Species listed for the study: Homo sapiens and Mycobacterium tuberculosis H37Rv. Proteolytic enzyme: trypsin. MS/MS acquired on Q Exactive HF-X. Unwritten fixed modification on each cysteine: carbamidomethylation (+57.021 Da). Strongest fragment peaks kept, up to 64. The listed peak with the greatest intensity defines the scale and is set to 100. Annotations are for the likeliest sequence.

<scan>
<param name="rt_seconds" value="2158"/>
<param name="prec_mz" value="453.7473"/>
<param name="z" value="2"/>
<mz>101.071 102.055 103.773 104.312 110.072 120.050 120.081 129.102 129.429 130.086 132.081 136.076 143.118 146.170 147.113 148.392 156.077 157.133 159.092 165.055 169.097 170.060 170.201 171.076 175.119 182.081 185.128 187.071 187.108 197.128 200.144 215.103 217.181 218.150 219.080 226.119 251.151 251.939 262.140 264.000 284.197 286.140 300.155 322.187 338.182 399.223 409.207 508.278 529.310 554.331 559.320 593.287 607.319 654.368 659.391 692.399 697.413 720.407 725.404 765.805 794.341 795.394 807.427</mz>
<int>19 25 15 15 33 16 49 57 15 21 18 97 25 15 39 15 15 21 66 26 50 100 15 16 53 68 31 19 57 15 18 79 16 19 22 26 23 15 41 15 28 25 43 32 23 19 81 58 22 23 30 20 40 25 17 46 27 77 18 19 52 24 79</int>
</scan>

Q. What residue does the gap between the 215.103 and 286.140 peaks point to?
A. A gap of 71.037 fits alanine (A), residue mass 71.037.

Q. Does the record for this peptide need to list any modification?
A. None to report.

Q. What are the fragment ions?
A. 147.113 y1 +K; 262.140 y2 +D; 409.207 y3 +F; 508.278 y4 +V; 692.399 y6 +AI; 807.427 y7 +D; 215.103 b2 +VD; 286.140 b3 +A; 399.223 b4 +I; 129.102 y1-H2O; 130.086 y1-NH3; 187.108 a2; 284.197 internal-AIV; 300.155 internal-DAI; 120.081 imm. F

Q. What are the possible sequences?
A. {"VDAIVFDK": "high, 90%"}

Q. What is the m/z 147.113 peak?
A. m/z 147.113 represents y1, namely the last residue (K), charge 1+.

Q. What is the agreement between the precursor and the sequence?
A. m/z (calc) = 453.7502; error = -6.4 ppm.

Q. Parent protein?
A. Manganese-exporting P-type ATPase (ctpC, P9WPT5, Mycobacterium tuberculosis), residues 402 to 409.

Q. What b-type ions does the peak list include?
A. b2, b3 and b4.